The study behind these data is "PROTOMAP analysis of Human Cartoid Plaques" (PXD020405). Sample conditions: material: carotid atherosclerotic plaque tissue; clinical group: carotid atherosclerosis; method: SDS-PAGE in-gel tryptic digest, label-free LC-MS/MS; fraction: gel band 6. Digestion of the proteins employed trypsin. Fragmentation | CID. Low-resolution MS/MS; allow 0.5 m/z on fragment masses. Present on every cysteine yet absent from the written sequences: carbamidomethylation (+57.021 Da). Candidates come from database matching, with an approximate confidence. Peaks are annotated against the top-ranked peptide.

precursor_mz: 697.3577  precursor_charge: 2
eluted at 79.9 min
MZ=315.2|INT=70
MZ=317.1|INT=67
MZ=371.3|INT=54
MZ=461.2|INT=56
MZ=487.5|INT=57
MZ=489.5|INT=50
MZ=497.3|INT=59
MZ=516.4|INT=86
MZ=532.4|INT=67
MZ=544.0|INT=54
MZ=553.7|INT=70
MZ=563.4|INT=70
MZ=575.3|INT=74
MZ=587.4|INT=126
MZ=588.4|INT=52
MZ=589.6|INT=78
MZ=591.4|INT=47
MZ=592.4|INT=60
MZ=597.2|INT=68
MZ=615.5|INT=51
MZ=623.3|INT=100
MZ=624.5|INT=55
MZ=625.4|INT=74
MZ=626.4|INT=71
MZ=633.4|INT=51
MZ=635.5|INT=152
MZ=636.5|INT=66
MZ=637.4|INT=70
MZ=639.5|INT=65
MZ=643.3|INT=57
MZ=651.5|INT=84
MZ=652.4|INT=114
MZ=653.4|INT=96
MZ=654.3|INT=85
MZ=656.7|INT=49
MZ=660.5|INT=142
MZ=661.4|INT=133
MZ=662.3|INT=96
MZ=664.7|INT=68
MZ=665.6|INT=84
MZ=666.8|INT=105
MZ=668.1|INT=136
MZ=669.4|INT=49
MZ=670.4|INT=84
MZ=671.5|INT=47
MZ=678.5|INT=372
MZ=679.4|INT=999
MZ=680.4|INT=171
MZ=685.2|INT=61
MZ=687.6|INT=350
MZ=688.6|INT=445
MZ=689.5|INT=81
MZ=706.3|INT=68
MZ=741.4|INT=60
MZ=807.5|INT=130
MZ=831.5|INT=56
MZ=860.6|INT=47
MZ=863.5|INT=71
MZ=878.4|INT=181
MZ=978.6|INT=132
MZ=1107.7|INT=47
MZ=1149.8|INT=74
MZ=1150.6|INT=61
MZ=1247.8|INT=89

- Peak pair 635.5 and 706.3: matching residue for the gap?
  Measured gap 70.8 versus residue mass 71.0: a match to alanine (A).

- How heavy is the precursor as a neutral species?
  1392.701 Da, which is the difference m/z − 1.00728 multiplied by 2.

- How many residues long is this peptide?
  Residues: 14.

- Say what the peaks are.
  635.5 = y5+, 706.3 = y6+, 978.6 = y9+, 860.6 = b10+, 1247.8 = b13+, 670.4 = b8-H2O+, 741.4 = b9-H2O+, 660.5 = a8+, 516.4 = a6+ or y4-H2O+, 636.5 = y5+ 13C

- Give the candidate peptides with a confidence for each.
  TVSAGKGSATSNWK
Estimated confidence: confident

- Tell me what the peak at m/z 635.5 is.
  m/z 635.5 is labelled y5+, which refers to the last 5 residues (TSNWK), charge 1+.

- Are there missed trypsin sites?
  No cut occurred after K6, so the count is 1.

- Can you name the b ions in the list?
  b10 and b13.